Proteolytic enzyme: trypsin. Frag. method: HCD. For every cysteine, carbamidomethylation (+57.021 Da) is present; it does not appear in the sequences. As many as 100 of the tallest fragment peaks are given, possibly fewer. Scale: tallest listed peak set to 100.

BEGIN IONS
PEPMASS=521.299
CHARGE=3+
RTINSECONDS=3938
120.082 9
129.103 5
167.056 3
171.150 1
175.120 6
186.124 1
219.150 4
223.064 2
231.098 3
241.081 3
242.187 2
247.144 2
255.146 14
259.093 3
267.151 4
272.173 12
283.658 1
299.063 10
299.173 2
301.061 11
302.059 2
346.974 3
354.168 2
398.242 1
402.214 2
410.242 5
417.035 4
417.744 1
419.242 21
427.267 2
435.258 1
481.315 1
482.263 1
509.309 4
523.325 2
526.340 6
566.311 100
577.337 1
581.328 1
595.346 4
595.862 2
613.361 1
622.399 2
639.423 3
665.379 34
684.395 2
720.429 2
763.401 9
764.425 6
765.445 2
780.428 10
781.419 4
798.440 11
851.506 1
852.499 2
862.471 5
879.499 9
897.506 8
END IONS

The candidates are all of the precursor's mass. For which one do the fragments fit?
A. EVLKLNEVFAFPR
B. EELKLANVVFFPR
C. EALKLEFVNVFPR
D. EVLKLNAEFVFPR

The answer is B. Matches (b and y ions) = 3 for A, 12 for B, 4 for C and 5 for D.

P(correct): 0.99
Assigned peaks: {"F immonium": 120.082, "y1": 175.120, "internal VF-CO": 219.150, "a2": 231.098, "b2-H2O": 241.081, "internal LK": 242.187, "internal VF": 247.144, "y2-NH3": 255.146, "b2": 259.093, "y2": 272.173, "y4^2": 283.658, "internal LAN": 299.173, "b3-H2O": 354.168, "internal LANV": 398.242, "y3-NH3": 402.214, "y3": 419.242, "internal KLAN": 427.267, "b4-H2O": 482.263, "y4": 566.311, "b5-H2O": 595.346, "y10^2": 595.862, "b5": 613.361, "y5": 665.379, "b6": 684.395, "b7-H2O": 780.428, "b7-NH3": 781.419, "b7": 798.440, "b8-H2O": 879.499, "b8": 897.506}